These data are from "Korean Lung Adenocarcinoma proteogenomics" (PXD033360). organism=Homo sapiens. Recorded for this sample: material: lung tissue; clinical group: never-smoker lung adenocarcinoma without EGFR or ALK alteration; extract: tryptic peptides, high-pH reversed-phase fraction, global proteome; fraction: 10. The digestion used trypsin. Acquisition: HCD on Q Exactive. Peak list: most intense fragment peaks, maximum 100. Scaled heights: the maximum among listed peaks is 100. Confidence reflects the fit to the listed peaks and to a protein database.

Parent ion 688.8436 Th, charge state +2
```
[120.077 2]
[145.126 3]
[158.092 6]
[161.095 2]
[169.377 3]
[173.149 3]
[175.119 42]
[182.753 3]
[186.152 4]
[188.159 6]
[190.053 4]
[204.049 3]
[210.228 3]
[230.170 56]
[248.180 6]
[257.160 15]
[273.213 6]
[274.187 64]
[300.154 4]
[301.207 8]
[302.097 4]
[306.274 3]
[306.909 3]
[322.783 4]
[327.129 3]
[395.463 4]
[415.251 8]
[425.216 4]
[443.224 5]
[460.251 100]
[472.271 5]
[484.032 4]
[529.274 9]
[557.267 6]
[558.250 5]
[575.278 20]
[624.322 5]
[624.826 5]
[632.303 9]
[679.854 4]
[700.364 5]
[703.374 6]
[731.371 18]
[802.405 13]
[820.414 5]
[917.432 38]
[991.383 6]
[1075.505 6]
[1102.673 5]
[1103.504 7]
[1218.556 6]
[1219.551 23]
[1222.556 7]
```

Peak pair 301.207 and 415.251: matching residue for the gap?
The gap is 114.044, which matches asparagine (N), residue mass 114.043.

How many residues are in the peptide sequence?
11 residues long.

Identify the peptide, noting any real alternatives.
[+229.1629]-ANGC[+57.0215]VAN[+0.9840]GEVR
Assignment confidence: high
Alternative assignments: -

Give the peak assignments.
m/z 175.119: y1 +R
m/z 274.187: y2 +V
m/z 460.251: y4 +GE
m/z 575.278: y5 +N[+0.9840]
m/z 301.207: b1 +[+229.1629]-A
m/z 415.251: b2 +N
m/z 472.271: b3 +G
m/z 632.303: b4 +C[+57.0215]
m/z 731.371: b5 +V
m/z 802.405: b6 +A
m/z 917.432: b7 +N[+0.9840]
m/z 1103.504: b9 +GE
m/z 158.092: y1-NH3
m/z 257.160: y2-NH3
m/z 443.224: y4-NH3
m/z 557.267: y5-H2O
m/z 558.250: y5-NH3
m/z 273.213: a1
m/z 703.374: a5
m/z 1075.505: a9
m/z 302.097: N[+0.9840]GE internal
m/z 230.170: tag ion